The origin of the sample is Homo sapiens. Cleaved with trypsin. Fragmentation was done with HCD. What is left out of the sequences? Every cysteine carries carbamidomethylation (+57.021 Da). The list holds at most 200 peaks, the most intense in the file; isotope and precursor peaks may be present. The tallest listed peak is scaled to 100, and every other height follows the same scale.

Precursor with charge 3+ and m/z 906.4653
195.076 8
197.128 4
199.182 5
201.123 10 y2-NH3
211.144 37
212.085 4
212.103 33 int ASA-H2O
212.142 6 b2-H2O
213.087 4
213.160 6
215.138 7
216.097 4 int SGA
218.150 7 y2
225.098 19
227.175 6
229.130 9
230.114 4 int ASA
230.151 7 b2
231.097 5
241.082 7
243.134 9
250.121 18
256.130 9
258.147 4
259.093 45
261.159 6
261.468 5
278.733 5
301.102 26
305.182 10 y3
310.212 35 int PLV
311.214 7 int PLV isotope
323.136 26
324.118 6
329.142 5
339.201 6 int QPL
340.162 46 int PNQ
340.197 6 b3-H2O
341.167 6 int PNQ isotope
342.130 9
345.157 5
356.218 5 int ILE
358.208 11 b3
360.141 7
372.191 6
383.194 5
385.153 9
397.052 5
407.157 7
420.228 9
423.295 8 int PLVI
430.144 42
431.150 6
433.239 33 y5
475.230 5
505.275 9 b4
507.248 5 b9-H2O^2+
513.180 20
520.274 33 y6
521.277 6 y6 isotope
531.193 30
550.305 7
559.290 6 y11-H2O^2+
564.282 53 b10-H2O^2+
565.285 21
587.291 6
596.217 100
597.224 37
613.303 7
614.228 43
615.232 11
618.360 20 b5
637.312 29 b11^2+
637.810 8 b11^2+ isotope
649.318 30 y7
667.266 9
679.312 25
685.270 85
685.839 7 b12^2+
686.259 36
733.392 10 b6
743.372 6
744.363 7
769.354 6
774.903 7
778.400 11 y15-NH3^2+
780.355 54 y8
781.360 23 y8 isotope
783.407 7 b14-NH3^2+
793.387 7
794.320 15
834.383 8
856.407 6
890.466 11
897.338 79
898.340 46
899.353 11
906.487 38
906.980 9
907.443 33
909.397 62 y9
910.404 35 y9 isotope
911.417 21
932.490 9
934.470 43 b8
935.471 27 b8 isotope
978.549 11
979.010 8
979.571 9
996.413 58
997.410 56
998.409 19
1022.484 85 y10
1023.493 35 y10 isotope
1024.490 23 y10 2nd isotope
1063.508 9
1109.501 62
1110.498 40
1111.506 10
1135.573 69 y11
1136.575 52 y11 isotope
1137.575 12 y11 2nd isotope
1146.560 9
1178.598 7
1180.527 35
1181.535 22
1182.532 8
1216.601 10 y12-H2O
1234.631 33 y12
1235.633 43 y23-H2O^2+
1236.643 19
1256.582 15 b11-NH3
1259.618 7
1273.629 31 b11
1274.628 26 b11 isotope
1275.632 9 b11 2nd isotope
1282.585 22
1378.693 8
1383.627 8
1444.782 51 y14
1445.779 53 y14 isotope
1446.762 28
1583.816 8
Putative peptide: TKQFIDSNPNQPLVILEMESGASAK
Probability correct: 0.99
Modified residues: none
Mass error: -0.0 ppm
Bond coverage: 18 of 24
Protein's organism: Homo sapiens
Observed mass: 2716.374 Da
Order not shown by the fragments: T1-K2, S7-N8, P9-Q11, G21-A22, A24-K25